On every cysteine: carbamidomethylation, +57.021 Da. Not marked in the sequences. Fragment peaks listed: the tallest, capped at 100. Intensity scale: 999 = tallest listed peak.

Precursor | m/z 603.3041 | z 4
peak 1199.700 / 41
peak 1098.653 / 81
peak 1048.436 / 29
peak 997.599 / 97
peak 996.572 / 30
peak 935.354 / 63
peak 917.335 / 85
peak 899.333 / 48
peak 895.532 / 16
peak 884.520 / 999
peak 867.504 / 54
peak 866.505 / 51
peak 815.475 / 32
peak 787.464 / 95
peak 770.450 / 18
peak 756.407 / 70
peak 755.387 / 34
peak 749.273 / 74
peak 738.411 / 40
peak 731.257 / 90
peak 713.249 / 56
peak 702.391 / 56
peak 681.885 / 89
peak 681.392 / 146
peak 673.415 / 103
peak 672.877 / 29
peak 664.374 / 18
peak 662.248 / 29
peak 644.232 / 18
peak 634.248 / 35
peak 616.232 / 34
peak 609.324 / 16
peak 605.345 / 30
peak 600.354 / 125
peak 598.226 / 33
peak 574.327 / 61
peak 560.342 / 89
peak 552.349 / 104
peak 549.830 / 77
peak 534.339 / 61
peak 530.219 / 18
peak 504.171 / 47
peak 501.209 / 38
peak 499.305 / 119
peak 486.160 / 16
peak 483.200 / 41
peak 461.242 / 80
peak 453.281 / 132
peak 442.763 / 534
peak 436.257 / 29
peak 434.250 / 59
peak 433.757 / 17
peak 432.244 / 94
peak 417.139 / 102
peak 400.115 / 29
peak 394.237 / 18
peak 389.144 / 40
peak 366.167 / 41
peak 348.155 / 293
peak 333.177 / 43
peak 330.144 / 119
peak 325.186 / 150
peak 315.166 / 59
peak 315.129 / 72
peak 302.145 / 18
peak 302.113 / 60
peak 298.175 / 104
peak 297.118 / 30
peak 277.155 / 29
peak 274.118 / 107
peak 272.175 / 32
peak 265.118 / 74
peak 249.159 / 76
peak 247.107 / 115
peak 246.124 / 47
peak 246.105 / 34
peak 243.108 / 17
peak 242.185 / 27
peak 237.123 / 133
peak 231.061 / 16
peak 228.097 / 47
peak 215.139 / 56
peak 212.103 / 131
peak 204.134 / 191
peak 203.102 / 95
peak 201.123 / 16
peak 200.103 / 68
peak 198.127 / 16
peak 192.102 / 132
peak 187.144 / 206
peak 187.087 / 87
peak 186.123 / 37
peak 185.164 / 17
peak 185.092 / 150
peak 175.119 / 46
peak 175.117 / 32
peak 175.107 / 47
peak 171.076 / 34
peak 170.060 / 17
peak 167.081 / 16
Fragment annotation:
ion	m/z
y2	204.134
y3	333.177
y4	432.244
y5	560.342
y7	787.464
y7++	394.237
y8	884.520
y8++	442.763
y9	997.599
y9++	499.305
y10	1098.653
y10++	549.830
y11	1199.700
y11++	600.354
y12++	681.885
b3	246.105
b6	634.248
b7	749.273
b8	935.354
b9	1048.436
y2-H2O	186.123
y3-H2O	315.166
y8-H2O	866.505
y8-H2O++	433.757
y8-NH3++	434.250
y12-H2O++	672.877
b3-H2O	228.097
b4-H2O	315.129
b5-H2O	501.209
b6-H2O	616.232
b7-H2O	731.257
b8-H2O	917.335
int TT-CO	175.107
int TT-H2O	185.092
int TL-CO	187.144
int TT	203.102
int PN	212.103
int TL	215.139
int DD	231.061
int YT-CO	237.123
int LK	242.185
int SW-CO	246.124
int YT-H2O	247.107
int LY-CO	249.159
int YT	265.118
int SW	274.118
int LY	277.155
int WD	302.113
int LPN	325.186
int YTT-H2O	348.155
int YTT	366.167
int SWD	389.144
int WDD	417.139
int PNLK	453.281
int SWDD	504.171
int PNLKV	552.349
int PNLKVE	681.392
y8-H2O 13C	867.504
Candidate: SGTSWDDWLYTTLPNLKVEGK
Reliability: 99%
Formula: C110H164N26O35
Precursor mass error: +0.9 ppm
Share of listed intensity explained: 77%
Backbone bonds with an ion: 14 of 20
Protein match: Flavodoxin-like domain-containing protein (PTTT1_LOCUS35102, A0A8J9X989)
Measured neutral mass: 2409.187 Da

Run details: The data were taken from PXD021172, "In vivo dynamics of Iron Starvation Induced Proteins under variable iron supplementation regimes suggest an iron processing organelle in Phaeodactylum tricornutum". The sample was obtained from Phaeodactylum tricornutum. Recorded for this sample: material: cells. Digestion enzyme: trypsin. Instrument | Q Exactive Plus.